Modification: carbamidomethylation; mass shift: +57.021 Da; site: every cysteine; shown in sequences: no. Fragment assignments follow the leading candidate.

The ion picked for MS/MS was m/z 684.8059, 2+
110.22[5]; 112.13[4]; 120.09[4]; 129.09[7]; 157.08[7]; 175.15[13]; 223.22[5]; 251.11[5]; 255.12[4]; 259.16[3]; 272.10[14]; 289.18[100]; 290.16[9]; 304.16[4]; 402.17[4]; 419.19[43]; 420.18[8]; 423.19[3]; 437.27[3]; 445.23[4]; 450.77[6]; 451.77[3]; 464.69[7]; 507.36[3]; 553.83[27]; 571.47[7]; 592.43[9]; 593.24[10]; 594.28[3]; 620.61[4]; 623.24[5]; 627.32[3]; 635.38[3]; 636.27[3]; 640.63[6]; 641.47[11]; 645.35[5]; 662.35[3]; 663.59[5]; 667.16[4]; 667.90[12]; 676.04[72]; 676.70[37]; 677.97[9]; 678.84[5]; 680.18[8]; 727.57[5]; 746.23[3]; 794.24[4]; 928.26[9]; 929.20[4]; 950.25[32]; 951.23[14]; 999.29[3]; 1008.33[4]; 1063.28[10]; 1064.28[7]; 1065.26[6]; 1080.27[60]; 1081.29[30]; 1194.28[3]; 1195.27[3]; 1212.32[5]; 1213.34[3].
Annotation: 289.18 (y2) | 676.04 (precursor-H2O++) | 1080.27 (b10) | 419.19 (b3) | 676.70 (precursor-NH3++) | 950.25 (y9) | 1081.29 (b10 M+1) | 272.10 (y2-NH3) | 951.23 (y9 M+1) | 175.15 (y1) | 1063.28 (b10-NH3) | 680.18 (b6) | 420.18 (b3 M+1) | 129.09 (a1) | 157.08 (y1-H2O) | 1064.28 (b10-NH3 M+1) | 623.24 (b5) | 1212.32 (y11) | 402.17 (b3-NH3) | 120.09 (imm. F) | 304.16 (b2) | 794.24 (b7) | 746.23 (y7) | 662.35 (b6-H2O) | 1213.34 (y11 M+1)
Match: RFDGFGNNGDNR (0.99)
Mods: none; Monoisotopic mass: 1367.5967 Da; Intensity explained: 69%; Bond coverage: 8 of 11; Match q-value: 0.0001; Protein's organism: Drosophila melanogaster; Observed mass: 1367.597 Da

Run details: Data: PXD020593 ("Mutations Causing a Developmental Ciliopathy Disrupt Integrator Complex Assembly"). The study covers Drosophila melanogaster and Homo sapiens. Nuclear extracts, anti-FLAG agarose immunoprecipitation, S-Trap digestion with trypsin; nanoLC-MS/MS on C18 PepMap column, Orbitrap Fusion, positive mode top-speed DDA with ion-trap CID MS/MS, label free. Protease for the digest: trypsin. Recorded on Orbitrap Fusion. Fragment tolerance: 0.5 m/z.